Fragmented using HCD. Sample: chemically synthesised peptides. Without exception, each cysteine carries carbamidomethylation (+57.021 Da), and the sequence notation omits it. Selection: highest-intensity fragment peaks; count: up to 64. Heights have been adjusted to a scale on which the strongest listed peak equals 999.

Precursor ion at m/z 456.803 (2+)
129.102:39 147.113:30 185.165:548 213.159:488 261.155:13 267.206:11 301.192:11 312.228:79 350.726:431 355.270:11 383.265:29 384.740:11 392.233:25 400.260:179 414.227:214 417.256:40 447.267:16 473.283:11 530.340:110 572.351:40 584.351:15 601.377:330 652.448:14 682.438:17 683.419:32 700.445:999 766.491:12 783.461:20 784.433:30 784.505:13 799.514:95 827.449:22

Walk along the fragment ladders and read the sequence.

The precursor appears at m/z 456.803 with charge 2+; its neutral mass is 911.591 Da.

y series, read from the C-terminus, beginning at water plus a proton (19.018):
y1 147.113: +128.095 = K
y2 261.155: +114.042 = N
y3 417.256: +156.101 = R
y4 530.340: +113.084 = L/I
y5 601.377: +71.037 = A
y6 700.445: +99.068 = V
y7 799.514: +99.069 = V
Interval from the last y ion to the full peptide (MH+): 113.08 = L/I

For the b series, read from the N-terminus and start from a proton (1.007):
b2 213.159: +212.152 = a gap, perhaps L/I + V
b3 312.228: +99.069 = V
b4 383.265: +71.037 = A
b6 652.448: +269.183 = a gap, perhaps L/I + R
b7 766.491: +114.043 = N
Step from the last b ion to MH+ less water: 128.10 = K

The spectrum matches IVVAIRNK, whose calculated mass is 911.592 Da. The mass differences alone cannot distinguish L from I.

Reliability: near certain
Fragment assignments: {"129.102": "y1-H2O", "147.113": "y1", "185.165": "a2", "213.159": "b2", "261.155": "y2", "301.192": "y5++", "312.228": "b3", "350.726": "y6++", "355.270": "a4", "383.265": "b4", "400.260": "y7++", "417.256": "y3", "530.340": "y4", "584.351": "y5-NH3", "601.377": "y5", "652.448": "b6", "683.419": "y6-NH3", "700.445": "y6", "766.491": "b7", "799.514": "y7"}